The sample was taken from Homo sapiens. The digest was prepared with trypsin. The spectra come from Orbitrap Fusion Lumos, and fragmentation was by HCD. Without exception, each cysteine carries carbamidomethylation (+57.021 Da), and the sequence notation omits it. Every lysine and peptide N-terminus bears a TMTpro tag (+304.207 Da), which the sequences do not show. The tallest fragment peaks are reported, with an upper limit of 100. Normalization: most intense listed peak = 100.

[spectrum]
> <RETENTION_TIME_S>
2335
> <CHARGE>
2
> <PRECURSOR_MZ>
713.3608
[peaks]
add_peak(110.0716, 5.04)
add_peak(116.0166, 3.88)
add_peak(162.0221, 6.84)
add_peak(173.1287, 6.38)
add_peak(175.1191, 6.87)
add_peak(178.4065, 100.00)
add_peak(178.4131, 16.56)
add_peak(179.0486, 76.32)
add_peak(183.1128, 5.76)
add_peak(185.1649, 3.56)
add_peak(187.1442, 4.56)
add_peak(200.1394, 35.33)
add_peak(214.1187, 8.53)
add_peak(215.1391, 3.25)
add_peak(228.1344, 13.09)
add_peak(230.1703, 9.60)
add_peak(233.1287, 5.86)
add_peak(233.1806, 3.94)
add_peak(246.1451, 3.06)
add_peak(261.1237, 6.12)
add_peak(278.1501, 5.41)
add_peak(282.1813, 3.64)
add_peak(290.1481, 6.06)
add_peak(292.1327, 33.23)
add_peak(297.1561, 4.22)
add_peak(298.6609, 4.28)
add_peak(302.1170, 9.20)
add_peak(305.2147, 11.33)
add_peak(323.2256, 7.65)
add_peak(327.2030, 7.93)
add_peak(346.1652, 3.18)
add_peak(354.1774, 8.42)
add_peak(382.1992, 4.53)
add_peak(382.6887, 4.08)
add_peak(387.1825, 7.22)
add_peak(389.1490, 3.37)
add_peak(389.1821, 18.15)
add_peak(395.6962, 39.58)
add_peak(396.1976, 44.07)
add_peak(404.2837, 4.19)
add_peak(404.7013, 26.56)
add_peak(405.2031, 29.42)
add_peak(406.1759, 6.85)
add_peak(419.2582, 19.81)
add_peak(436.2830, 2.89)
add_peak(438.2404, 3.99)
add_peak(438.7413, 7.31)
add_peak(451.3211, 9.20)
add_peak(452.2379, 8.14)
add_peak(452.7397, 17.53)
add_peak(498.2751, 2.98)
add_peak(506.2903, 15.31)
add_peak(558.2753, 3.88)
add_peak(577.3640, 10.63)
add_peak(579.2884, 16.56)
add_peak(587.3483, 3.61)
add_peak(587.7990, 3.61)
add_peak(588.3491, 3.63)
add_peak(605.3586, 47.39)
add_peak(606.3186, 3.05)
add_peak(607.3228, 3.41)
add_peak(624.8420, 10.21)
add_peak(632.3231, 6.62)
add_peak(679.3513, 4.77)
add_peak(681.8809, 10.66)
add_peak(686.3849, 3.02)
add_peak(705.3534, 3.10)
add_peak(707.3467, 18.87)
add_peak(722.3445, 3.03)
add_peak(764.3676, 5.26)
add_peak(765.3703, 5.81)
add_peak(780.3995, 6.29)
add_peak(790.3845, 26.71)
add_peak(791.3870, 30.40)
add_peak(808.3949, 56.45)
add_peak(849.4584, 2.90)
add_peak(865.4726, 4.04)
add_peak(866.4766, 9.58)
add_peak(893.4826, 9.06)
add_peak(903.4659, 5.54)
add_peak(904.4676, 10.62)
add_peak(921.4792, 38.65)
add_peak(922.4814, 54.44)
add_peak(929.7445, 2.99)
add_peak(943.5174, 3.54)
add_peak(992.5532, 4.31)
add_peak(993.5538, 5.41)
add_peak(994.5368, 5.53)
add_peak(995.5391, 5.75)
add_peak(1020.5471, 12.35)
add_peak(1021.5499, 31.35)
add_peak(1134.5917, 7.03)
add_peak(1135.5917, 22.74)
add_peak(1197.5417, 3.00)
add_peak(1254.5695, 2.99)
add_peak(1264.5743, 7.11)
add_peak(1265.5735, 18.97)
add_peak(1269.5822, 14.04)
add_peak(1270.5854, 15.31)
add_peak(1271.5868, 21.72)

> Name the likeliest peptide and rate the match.
* NCQTLVNLC 0.99

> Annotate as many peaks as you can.
- y1, 179.0486
- y2, 292.1327
- tag ion, 305.2147
- internal LVN, 327.2030
- y3-NH3, 389.1490
- y3, 406.1759
- b1, 419.2582
- b2, 579.2884
- a3, 679.3513
- b3, 707.3467
- a4, 780.3995
- b4-H2O, 790.3845
- b4, 808.3949
- a5, 893.4826
- b5-H2O, 903.4659
- b5, 921.4792
- a6, 992.5532
- b6, 1020.5471
- b7, 1134.5917

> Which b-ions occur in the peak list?
b1, b2, b3, b4, b5, b6 and b7.

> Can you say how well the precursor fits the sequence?
Theory gives m/z 713.3611; the error is then -0.4 ppm.